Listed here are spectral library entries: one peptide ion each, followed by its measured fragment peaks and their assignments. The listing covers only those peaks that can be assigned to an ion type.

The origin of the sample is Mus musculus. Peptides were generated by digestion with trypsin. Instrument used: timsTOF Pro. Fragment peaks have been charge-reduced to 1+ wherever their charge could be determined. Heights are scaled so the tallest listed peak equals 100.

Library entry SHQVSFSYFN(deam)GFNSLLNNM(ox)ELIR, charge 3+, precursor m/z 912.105
(452.224, 22) [b4+] (509.770, 23) [y8++] (530.326, 36) [y4+]
(668.317, 20) [b6-H2O+] (677.366, 19) [y5+] (773.355, 47) [b7+]
(905.447, 100) [y7+] (972.953, 17) [y16-NH3++] (1018.529, 87) [y8+]
(1083.486, 56) [b9+] (1218.649, 41) [y10+] (1255.535, 17) [b11+]
(1516.646, 18) [b13+] (1585.662, 60) [b14-H2O+] (1603.681, 86) [b14+]
(1651.801, 43) [y14+] (1688.769, 33) [a15+] (1698.755, 41) [b15-H2O+]
(1716.761, 37) [b15+] (1829.848, 29) [b16+] (2447.088, 30) [b21+]
(2560.157, 18) [b22+]
Confidence: 95%